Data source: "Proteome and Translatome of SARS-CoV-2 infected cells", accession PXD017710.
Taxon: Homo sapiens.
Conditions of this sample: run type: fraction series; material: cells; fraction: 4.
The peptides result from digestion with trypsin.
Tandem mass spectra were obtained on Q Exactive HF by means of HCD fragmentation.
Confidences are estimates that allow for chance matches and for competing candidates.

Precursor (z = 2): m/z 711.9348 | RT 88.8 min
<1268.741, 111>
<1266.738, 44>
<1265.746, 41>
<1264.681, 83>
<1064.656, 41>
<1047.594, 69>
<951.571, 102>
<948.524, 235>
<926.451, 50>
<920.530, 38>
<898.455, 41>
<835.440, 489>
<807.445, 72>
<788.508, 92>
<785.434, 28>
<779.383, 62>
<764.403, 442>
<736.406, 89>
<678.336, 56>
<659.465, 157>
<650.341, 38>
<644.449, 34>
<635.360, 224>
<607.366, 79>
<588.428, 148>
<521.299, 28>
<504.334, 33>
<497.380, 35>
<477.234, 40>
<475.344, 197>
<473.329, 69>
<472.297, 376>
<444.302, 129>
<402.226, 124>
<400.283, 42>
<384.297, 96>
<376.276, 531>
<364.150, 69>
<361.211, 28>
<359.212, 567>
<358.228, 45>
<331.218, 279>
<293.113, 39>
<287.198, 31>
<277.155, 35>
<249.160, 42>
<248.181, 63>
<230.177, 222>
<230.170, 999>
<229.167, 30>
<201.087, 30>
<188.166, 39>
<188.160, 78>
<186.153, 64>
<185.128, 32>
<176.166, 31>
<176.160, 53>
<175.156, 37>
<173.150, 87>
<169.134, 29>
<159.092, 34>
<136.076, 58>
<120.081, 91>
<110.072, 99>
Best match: [+229.1629]-ELYEALVK[+229.1629] (99%)
Modifications: a TMT 6/10/11-plex tag on the N-terminus and a TMT 6/10/11-plex tag on K8
Calculated monoisotopic mass: 1421.8536 Da
Mass error: +1.0 ppm
Intensity explained: 73%
Cleavages seen: 7 of 7
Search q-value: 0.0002
Protein match: 2-hydroxyacylsphingosine 1-beta-galactosyltransferase (UGT8, Q16880)
Protein's organism: Homo sapiens
Precursor neutral mass: 1421.855 Da
Residues whose order the peaks leave open: none
Fragment ions:
immonium Y: 136.076
internal AL: 185.128
internal EA: 201.087
intact tag: 230.170
internal LY-CO: 249.160
internal LY: 277.155
internal YE: 293.113
a1: 331.218
b1: 359.212
internal YEA: 364.150
y1: 376.276
a2: 444.302
b2: 472.297
y2: 475.344
internal LYEA: 477.234
y3: 588.428
a3: 607.366
b3: 635.360
y4: 659.465
a4: 736.406
b4: 764.403
y5: 788.508
a5: 807.445
b5: 835.440
a6: 920.530
b6: 948.524
y6: 951.571
b7: 1047.594
y7: 1064.656